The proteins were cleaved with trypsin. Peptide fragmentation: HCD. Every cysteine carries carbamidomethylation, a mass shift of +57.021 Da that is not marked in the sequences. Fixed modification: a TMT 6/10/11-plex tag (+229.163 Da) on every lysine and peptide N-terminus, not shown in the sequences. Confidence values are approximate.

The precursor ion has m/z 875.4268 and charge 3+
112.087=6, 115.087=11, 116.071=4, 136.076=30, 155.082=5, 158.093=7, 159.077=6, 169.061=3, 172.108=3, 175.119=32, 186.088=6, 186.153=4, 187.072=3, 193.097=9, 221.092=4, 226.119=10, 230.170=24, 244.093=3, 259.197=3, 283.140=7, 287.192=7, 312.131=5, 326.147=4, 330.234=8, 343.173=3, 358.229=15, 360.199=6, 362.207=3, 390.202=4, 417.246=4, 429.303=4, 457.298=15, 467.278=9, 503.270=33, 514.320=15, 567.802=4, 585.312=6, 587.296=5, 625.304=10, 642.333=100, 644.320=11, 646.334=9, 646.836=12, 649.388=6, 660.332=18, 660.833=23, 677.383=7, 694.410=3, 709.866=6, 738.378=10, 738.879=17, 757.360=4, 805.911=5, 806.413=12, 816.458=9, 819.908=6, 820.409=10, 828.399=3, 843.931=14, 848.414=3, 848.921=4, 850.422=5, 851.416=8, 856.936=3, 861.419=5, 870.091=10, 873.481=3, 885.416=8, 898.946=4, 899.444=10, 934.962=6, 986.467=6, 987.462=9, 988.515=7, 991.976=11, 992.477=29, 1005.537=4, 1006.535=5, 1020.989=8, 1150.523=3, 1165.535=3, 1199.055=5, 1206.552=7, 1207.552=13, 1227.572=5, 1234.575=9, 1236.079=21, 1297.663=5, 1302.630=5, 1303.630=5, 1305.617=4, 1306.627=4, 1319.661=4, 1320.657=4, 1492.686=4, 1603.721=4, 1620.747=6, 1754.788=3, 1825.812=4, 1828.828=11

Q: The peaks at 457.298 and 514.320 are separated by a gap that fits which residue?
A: The step is 57.022; glycine (G) has residue mass 57.021 and matches it.

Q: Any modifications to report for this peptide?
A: No reportable modification.

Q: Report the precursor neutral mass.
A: Evaluating 3 × (m/z − 1.00728) gives 2623.259 Da.

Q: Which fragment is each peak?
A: y1 at 175.12, y3 at 360.20, y5 at 585.31, y6 at 642.33, y7 at 757.36, y8 at 828.40, y9 at 885.42, y10 at 986.47, y12 at 1206.55, y13 at 1305.62, b1 at 287.19, b2 at 358.23, b3 at 457.30, b4 at 514.32, b5 at 677.38, b6 2+ at 417.25, b8 at 1005.54, b8 2+ at 503.27, b11 at 1319.66, b11 2+ at 660.33, b12 2+ at 709.87, b13 2+ at 738.38, b14 2+ at 819.91, b16 2+ at 898.95, b18 2+ at 991.98, y1-NH3 at 158.09, y3-NH3 at 343.17, y6-NH3 at 625.30, b6-NH3 at 816.46, b7-NH3 at 873.48, b8-NH3 at 988.52, b10-NH3 2+ at 587.30, b11-NH3 at 1302.63, b15-H2O 2+ at 861.42, a1 at 259.20, a2 at 330.23, a3 at 429.30, a5 at 649.39, internal GP at 155.08, internal TG at 159.08, internal GE-H2O at 169.06, internal QG at 186.09, internal GE at 187.07, internal GY-CO at 193.10, internal GY at 221.09, internal PQ at 226.12, internal DQ at 244.09, internal GPQ at 283.14, immonium R-NH3 at 112.09, immonium Y at 136.08, tag ion at 230.17, b11 2+ M+1 at 660.83, b13 2+ M+1 at 738.88, b14 2+ M+1 at 820.41, b8 M+1 at 1006.54, b11-NH3 M+1 at 1303.63, y13 M+1 at 1306.63, b11 M+1 at 1320.66

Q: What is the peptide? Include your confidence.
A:
1. GAVGYRGDQGEVGYTGADGPQGQR, 0.99

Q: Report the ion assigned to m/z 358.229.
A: The peak at m/z 358.229 is the ion b2, which here means the first 2 residues (GA), charge 1+.

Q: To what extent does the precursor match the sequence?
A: Error +0.3 ppm vs. calculated m/z 875.4265.